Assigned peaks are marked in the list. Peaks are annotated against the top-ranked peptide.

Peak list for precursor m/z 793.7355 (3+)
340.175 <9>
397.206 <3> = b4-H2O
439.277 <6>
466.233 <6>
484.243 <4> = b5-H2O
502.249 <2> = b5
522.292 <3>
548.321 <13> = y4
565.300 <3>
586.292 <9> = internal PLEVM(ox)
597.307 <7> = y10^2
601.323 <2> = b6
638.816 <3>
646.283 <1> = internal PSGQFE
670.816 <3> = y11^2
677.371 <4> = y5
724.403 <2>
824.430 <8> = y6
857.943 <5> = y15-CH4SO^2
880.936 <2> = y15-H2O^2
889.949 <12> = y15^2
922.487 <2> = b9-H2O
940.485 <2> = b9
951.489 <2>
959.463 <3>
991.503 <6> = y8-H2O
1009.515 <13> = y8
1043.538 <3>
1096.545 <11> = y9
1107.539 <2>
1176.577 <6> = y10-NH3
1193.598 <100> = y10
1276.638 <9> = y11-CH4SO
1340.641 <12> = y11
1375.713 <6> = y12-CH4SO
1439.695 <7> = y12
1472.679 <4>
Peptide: VESVSVPLEVM(ox)PSGQFEPLYR - 99%
Mods: oxidation on M11
Elemental formula: C107H167N25O34S
Calculated mass: 2378.1828 Da
Precursor mass error: +0.8 ppm
Matched intensity: 84%
Bond coverage: 10 of 20
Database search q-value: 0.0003
Neutral mass: 2378.185 Da

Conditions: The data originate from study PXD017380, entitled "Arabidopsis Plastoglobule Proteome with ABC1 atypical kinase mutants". The analysed material came from Arabidopsis thaliana. Protease: trypsin. The mass spectrometer used for acquisition was Q Exactive.